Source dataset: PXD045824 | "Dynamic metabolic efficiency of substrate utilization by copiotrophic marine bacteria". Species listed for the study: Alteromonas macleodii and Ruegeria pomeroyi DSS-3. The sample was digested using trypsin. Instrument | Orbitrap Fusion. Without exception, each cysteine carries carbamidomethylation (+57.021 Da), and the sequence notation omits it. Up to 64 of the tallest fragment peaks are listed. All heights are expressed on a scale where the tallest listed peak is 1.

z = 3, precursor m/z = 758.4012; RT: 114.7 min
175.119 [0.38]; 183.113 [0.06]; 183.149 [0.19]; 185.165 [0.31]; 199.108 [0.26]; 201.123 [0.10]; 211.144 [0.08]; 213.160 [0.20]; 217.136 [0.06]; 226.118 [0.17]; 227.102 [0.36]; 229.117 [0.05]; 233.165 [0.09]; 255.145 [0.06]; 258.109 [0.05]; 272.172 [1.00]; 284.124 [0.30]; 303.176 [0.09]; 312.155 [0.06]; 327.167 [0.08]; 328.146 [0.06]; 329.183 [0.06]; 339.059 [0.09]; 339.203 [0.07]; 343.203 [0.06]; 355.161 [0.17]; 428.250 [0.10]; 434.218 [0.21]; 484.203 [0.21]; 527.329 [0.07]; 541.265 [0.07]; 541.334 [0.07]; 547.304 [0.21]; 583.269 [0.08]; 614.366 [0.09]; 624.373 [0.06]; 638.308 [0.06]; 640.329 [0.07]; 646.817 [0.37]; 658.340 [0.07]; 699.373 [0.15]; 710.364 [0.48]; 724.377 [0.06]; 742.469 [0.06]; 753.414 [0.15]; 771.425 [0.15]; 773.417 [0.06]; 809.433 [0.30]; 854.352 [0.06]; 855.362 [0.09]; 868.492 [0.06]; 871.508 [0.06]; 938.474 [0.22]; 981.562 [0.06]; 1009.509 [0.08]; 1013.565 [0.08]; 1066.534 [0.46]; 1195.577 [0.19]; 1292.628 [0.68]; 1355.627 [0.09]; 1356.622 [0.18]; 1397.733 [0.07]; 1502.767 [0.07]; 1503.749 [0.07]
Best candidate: VIASGLTEPIPEGAEVYLMQR
Probability correct: 0.99
Mods: none | Molecular formula: C101H165N25O32S | Calculated mass: 2272.1773 Da | Precursor error: +2.0 ppm | Share of listed intensity explained: 67% | From protein: ThiS family protein (SPOA0415, Q5LKG6) | Position in protein: 57-77 | Observed mass: 2272.182 Da | Order taken from the database: V1-I2, A3-G5, T7-E8, P9-I10
Assignments: 175.119 [y(1)] | 183.149 [internal-PI-CO] | 185.165 [a(2)] | 199.108 [internal-EP-CO] | 201.123 [internal-EV-CO] | 211.144 [internal-PI] | 213.160 [b(2)] | 227.102 [internal-EP] | 229.117 [internal-EV] | 258.109 [internal-EGA] | 284.124 [internal-PEG] | 303.176 [y(2)] | 329.183 [internal-IASG] | 355.161 [internal-PEGA] | 428.250 [b(5)] | 434.218 [y(3)] | 484.203 [internal-PEGAE] | 541.334 [b(6)] | 547.304 [y(4)] | 583.269 [internal-PEGAEV] | 624.373 [b(7)-H2O] | 638.308 [y(11)-NH3++] | 646.817 [y(11)++] | 710.364 [y(5)] | 753.414 [b(8)-H2O] | 771.425 [b(8)] | 809.433 [y(6)] | 938.474 [y(7)] | 981.562 [b(10)] | 1009.509 [y(8)] | 1066.534 [y(9)] | 1195.577 [y(10)] | 1292.628 [y(11)] | 1502.767 [y(13)]